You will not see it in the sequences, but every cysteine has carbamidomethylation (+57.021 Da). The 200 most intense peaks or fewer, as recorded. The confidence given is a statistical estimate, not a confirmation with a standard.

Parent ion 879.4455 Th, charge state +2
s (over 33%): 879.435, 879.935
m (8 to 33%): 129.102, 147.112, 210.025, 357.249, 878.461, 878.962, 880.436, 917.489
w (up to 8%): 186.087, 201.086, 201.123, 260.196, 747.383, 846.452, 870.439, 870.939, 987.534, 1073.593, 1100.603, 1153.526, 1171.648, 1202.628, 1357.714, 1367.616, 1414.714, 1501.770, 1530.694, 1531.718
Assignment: GGAASGGEALNTGMGAVPLK
Estimated confidence: 0.99
PTMs: none
Calculated mass: 1756.8778 Da
Mass error: -0.8 ppm
Matched intensity: 25%
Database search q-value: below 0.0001
Protein: Quinate dehydrogenase (Quinone) (quiA, Q88GZ6)
Residues: 638-657
Organism: Pseudomonas putida
Observed mass: 1756.876 Da
Order not fixed by the main ion series: G1-A3, G7-E8, N11-V17
Labelled peaks:
357.25,y3
129.10,y1-H2O
147.11,y1
987.53,y10
186.09,b3
1414.71,y15
201.09,internal EA
870.44,precursor-H2O^2
1100.60,y11
1171.65,y12
1357.71,y14
1501.77,y16
260.20,y2
870.94,precursor-H2O^2 isotope

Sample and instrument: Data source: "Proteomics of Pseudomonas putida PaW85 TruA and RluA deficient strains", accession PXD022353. Species sampled: Pseudomonas putida KT2440. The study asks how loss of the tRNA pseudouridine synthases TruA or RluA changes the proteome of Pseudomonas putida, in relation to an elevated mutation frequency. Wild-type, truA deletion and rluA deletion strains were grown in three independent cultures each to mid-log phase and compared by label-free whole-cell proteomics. Conditions of this sample: strain: PaW85 (KT2440 isogenic); material: whole cells; genotype: rluA deletion; medium: M9 glucose + casamino acids; time: mid-log phase. The peptides result from digestion with trypsin. These spectra were measured on LTQ Orbitrap XL.